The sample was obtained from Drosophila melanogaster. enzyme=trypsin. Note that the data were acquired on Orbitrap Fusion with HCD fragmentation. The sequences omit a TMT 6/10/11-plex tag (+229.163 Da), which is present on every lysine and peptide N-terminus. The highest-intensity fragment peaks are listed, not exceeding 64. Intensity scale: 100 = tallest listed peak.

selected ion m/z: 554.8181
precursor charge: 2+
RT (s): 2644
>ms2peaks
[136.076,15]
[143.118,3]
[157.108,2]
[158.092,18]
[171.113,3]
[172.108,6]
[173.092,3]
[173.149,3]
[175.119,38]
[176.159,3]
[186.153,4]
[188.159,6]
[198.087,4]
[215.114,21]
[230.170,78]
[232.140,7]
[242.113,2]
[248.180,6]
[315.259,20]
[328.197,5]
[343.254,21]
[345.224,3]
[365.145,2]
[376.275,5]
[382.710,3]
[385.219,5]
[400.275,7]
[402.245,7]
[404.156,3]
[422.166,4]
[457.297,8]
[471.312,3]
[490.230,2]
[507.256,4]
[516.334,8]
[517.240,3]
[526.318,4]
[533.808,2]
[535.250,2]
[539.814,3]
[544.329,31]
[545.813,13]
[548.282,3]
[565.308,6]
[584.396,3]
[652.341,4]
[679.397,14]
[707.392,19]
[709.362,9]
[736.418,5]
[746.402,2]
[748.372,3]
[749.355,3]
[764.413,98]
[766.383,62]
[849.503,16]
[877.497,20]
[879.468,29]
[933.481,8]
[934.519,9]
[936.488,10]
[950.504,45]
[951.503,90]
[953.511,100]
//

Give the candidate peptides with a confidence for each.
- LGGSYGIGR (prob. 99%)

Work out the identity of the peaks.
mz,ion
136.076,immonium Y
143.118,GI-CO internal
157.108,y1-H2O
158.092,y1-NH3
171.113,GI internal
175.119,y1
215.114,y2-NH3
230.170,intact tag
232.140,y2
315.259,a1
328.197,y3-NH3
343.254,b1
345.224,y3
365.145,GGSY internal
385.219,y4-NH3
400.275,b2
402.245,y4
457.297,b3
516.334,a4
526.318,b4-H2O
544.329,b4
545.813,precursor-H2O++
548.282,y5-NH3
565.308,y5
652.341,y6
679.397,a5
707.392,b5
709.362,y7
736.418,a6
746.402,b6-H2O
748.372,y8-H2O
749.355,y8-NH3
764.413,b6
766.383,y8
849.503,a7
877.497,b7
934.519,b8

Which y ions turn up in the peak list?
y1, y2, y3, y4, y5, y6, y7 and y8.

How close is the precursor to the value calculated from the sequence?
Referenced to the computed m/z of 554.8193, the error is -2.1 ppm.

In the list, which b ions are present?
b1, b2, b3, b4, b5, b6, b7 and b8.

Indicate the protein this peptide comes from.
Argininosuccinate synthase (Ass, O97069), residues 257 to 265.